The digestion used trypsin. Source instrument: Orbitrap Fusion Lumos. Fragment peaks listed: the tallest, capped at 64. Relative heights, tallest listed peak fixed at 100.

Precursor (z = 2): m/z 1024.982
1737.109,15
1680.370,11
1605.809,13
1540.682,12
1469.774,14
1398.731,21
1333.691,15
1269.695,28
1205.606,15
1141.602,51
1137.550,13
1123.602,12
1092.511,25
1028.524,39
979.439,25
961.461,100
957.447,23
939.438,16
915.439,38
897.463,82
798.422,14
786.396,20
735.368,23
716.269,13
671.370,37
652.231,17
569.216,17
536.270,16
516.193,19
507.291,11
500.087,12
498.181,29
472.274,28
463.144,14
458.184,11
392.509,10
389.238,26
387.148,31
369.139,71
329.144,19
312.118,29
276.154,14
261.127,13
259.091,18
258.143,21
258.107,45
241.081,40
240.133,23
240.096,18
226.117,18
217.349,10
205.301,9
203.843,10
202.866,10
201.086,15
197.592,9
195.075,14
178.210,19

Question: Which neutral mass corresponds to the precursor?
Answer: 2047.949 Da [(m/z − 1.00728) × 2].

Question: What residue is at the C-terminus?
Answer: Lysine [K].

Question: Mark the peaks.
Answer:
- 276.15: y2
- 389.24: y3
- 536.27: y4
- 735.37: y6
- 979.44: y8
- 1092.51: y9
- 1205.61: y10
- 1333.69: y11
- 259.09: b2
- 387.15: b3
- 516.19: b4
- 716.27: b6
- 957.45: b8
- 258.14: y2-18
- 472.27: y4-64
- 671.37: y6-64
- 786.40: y7-64
- 915.44: y8-64
- 1028.52: y9-64
- 1141.60: y10-64
- 1269.70: y11-64
- 1398.73: y12-64
- 1469.77: y13-64
- 241.08: b2-18
- 369.14: b3-18
- 498.18: b4-18
- 569.22: b5-18
- 939.44: b8-18
- 329.14: internal QEA
- 458.18: internal EQEA

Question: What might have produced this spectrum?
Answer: EEQEAEKLIEDAQM[Oxidation]LEK, probability 0.99